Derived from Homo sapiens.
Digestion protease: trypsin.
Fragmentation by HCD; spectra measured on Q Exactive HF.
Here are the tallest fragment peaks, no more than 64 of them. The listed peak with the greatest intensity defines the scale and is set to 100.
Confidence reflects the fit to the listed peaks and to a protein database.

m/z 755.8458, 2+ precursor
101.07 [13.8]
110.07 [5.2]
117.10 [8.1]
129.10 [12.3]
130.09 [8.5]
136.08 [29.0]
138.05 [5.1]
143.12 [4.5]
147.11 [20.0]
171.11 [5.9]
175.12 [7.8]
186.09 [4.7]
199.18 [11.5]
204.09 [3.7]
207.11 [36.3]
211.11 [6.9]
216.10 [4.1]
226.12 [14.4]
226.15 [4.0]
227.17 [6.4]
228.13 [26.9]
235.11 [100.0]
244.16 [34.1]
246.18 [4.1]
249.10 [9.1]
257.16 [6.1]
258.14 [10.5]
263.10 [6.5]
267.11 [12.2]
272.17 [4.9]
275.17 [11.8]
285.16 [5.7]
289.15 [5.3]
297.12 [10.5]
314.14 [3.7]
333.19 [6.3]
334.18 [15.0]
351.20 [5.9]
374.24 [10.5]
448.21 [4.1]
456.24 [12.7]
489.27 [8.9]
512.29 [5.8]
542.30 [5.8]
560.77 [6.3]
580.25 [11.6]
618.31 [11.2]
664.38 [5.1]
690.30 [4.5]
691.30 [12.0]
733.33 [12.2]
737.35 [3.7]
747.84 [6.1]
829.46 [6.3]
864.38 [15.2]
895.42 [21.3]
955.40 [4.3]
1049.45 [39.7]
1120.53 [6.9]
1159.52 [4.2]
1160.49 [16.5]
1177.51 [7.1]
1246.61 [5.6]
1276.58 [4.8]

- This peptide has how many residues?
  13 residues in total.

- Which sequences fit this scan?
  1. YAVQGQMDEDVQK, 0.99

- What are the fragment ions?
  {"101.07": "Q immonium", "129.10": "y1-18", "130.09": "y1-17", "136.08": "Y immonium", "143.12": "internal AV-28", "147.11": "y1", "171.11": "internal AV", "186.09": "internal QG", "207.11": "a2", "228.13": "internal VQ", "235.11": "b2", "257.16": "y2-18", "258.14": "y2-17", "275.17": "y2", "285.16": "internal VQG", "314.14": "internal QGQ", "334.18": "b3", "374.24": "y3", "489.27": "y4", "580.25": "y10-18^2+", "618.31": "y5", "733.33": "y6", "864.38": "y7", "1049.45": "y9", "1160.49": "y10-17", "1177.51": "y10", "1276.58": "y11"}

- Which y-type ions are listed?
  y1, y2, y3, y4, y5, y6, y7, y9, y10 and y11.

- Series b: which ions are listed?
  b2 and b3.